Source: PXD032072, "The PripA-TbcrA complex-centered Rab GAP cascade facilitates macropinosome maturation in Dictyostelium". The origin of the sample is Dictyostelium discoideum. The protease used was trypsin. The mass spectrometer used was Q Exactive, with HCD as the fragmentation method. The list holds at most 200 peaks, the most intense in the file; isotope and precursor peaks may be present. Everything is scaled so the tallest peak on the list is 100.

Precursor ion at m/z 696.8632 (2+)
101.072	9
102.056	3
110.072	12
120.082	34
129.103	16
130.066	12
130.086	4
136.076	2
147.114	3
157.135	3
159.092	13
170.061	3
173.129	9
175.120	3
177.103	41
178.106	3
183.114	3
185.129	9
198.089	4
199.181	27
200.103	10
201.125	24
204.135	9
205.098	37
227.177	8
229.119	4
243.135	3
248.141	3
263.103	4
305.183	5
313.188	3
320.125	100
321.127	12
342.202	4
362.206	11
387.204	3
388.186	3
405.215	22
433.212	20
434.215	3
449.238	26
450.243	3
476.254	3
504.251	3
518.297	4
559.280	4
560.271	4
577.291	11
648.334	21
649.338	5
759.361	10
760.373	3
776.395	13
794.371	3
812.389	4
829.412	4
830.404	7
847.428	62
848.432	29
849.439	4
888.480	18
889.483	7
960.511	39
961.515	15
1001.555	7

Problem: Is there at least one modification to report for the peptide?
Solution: Modifications to report: none.

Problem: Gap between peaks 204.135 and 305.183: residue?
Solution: The step is 101.048; threonine (T) has residue mass 101.048 and matches it.

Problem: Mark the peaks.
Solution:
y1 +K 147.114
y2 +G 204.135
y3 +T 305.183
y4 +G 362.206
y5 +S 449.238
y6 +Q 577.291
y7 +A 648.334
y8 +Q 776.395
y9 +A 847.428
y10 +I 960.511
b2 +GF 205.098
b3 +D 320.125
b4 +I 433.212
y1-H2O 129.103
y1-NH3 130.086
y6-H2O 559.280
y6-NH3 560.271
y8-NH3 759.361
y9-H2O 829.412
y9-NH3 830.404
a2 177.103
a4 405.215
internal-IA-CO 157.135
internal-IA 185.129
internal-II-CO 199.181
internal-AQ 200.103
internal-DI-CO 201.125
internal-II 227.177
internal-DI 229.119
internal-FD 263.103
internal-IAQ 313.188
internal-DII 342.202
Imm-Q 101.072
Imm-F 120.082
a2+i 178.106
b3+i 321.127
b4+i 434.215
y5+i 450.243
y7+i 649.338
y9+i 848.432
y9+2i 849.439
y10+i 961.515

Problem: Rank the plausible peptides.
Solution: GFDIIAQAQSGTGK
Assignment confidence: 99%
Could also be: n/a

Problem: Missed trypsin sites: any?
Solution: None present.